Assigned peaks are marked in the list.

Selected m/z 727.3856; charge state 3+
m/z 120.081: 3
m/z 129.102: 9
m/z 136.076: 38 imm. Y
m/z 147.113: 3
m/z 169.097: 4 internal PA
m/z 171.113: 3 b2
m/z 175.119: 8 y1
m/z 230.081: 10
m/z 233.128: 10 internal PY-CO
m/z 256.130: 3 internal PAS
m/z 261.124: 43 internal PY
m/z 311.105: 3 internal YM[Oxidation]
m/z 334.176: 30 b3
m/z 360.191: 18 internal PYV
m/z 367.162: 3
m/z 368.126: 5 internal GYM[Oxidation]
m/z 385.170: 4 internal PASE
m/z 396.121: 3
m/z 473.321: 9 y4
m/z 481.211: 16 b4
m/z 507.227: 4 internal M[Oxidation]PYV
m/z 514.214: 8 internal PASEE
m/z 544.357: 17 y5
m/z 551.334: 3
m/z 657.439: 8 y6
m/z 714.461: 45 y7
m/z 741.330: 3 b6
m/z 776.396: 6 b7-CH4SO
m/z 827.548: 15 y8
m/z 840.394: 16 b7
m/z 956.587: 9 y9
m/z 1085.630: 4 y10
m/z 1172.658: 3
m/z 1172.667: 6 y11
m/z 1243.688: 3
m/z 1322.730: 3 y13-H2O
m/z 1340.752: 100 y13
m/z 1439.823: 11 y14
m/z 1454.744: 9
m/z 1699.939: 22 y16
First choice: LGYM[Oxidation]PYVPASEEIGIAGLKR - firm, 99%
Mods: oxidation on M4; Calculated mass: 2179.1347 Da; Intensity explained: 91%; Protein match: Elongation factor 1-gamma 2 (LOC100832936, I1GXU5); Protein positions: 117-136; Taxon: Brachypodium distachyon

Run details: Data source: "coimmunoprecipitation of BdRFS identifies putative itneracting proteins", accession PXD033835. Source organism: Brachypodium distachyon. Sample details: material: leaf; health: healthy; extract: co-immunoprecipitation eluate, in-gel trypsin digest. Cleaved with trypsin. The peptides were measured on Q Exactive HF. Charge deconvolution was applied to those fragments whose charge was readable.